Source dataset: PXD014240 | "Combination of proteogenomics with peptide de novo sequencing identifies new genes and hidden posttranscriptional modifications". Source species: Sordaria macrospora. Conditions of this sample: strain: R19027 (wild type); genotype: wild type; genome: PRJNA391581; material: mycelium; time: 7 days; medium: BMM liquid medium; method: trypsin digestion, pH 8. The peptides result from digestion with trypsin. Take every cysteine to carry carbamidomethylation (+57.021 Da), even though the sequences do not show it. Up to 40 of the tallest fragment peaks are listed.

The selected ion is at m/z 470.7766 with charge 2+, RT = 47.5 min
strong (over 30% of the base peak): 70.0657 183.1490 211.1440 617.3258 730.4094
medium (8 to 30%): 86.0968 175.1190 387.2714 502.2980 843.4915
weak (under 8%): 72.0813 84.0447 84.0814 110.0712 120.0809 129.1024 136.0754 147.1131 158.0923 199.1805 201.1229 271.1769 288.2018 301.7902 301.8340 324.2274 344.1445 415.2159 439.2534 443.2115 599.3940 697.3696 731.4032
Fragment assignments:
183.1490,a2+
730.4094,y6+
70.0657,Imm-P
211.1440,b2+
617.3258,y5+
86.0968,Imm-L/I
502.2980,y4+
843.4915,y7+
387.2714,y3+
175.1190,y1+
72.0813,Imm-V
271.1769,y2-NH3+
443.2115,internal IDDV
344.1445,internal IDD
324.2274,b3+
158.0923,y1-NH3+
439.2534,b4+
288.2018,y2+
Best match: PIIDDVIR
P(correct): 99%
PTMs: none
Molecular formula: C42H73N11O13
Error: -0.3 ppm
Explained intensity: 93%
Cleavages seen: 7 of 7
Species: Sordaria macrospora
Observed mass: 939.539 Da